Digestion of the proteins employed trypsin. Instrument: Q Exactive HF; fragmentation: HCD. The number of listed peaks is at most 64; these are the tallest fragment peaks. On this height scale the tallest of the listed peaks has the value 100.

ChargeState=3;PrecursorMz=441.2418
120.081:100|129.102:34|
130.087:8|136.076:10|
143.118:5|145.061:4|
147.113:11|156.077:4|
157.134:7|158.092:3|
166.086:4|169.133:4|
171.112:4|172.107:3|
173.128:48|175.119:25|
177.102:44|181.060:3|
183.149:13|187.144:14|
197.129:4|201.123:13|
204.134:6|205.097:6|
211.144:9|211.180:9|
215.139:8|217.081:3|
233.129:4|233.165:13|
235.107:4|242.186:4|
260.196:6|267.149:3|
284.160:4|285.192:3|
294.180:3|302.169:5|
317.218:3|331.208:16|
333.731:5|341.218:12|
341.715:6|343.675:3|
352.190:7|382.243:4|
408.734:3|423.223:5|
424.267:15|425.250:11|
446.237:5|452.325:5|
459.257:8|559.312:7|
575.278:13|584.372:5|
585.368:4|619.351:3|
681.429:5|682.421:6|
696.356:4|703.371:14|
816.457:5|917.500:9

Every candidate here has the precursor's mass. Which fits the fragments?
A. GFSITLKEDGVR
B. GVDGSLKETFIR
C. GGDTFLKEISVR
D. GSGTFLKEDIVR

GFSITLKEDGVR, listed as A.

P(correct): 0.99
Matched peaks: 175.12: y1 | 331.21: y3 | 446.24: y4 | 575.28: y5 | 703.37: y6 | 352.19: y6^2 | 816.46: y7 | 408.73: y7^2 | 917.50: y8 | 459.26: y8^2 | 559.31: y10^2 | 205.10: b2 | 619.35: b6 | 158.09: y1-NH3 | 343.68: y6-NH3^2 | 177.10: a2 | 173.13: internal SI-CO | 187.14: internal IT-CO | 197.13: internal IT-H2O | 201.12: internal SI | 215.14: internal IT | 235.11: internal FS | 242.19: internal LK | 284.16: internal SIT-H2O | 302.17: internal SIT | 120.08: imm F